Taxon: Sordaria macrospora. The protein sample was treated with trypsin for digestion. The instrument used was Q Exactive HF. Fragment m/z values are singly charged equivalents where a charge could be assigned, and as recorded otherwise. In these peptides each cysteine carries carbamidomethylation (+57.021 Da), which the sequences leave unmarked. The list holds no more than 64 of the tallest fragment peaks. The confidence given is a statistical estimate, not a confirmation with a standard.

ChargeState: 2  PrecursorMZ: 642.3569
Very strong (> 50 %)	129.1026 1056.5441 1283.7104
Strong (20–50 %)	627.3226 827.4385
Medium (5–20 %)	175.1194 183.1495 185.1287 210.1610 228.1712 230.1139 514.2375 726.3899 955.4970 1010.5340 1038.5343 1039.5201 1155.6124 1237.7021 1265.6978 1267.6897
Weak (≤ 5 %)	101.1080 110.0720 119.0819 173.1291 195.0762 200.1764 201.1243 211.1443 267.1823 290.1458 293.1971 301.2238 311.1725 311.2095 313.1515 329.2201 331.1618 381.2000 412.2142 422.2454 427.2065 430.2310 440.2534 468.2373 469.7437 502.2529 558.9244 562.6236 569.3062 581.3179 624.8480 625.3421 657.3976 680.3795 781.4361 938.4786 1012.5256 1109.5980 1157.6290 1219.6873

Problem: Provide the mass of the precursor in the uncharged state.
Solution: Multiplying (m/z − 1.00728) by 2 gives a neutral mass of 1282.699 Da.

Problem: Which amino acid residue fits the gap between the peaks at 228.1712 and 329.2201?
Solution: The residue matching the gap of 101.0489 is threonine (T), residue mass 101.0477.

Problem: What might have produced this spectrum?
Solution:
1. KVTQTVLSHS[Formyl]R: probable, 90%

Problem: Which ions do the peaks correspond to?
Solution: 101.1080 a1, 110.0720 immonium H, 173.1291 internal-VT-CO, 175.1194 y1, 200.1764 a2, 201.1243 internal-VT, 210.1610 b2-H2O, 211.1443 b2-NH3, 228.1712 b2, 230.1139 internal-TQ, 290.1458 y2, 301.2238 a3, 311.2095 b3-H2O, 313.1515 internal-TQT-H2O, 329.2201 b3, 331.1618 internal-TQT, 427.2065 y3, 430.2310 internal-VTQT, 440.2534 b4-NH3, 469.7437 y8-NH3++, 514.2375 y4, 569.3062 y10-H2O++, 627.3226 y5, 657.3976 b6, 726.3899 y6, 827.4385 y7, 938.4786 y8-NH3, 955.4970 y8, 1038.5343 y9-H2O, 1039.5201 y9-NH3, 1056.5441 y9, 1109.5980 b10, 1155.6124 y10, 1283.7104 precursor

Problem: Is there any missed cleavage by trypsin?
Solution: Missed sites: 1, after K1.

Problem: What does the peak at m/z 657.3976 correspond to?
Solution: Assignment for m/z 657.3976: b6, i.e. the first 6 residues (KVTQTV), charge 1+.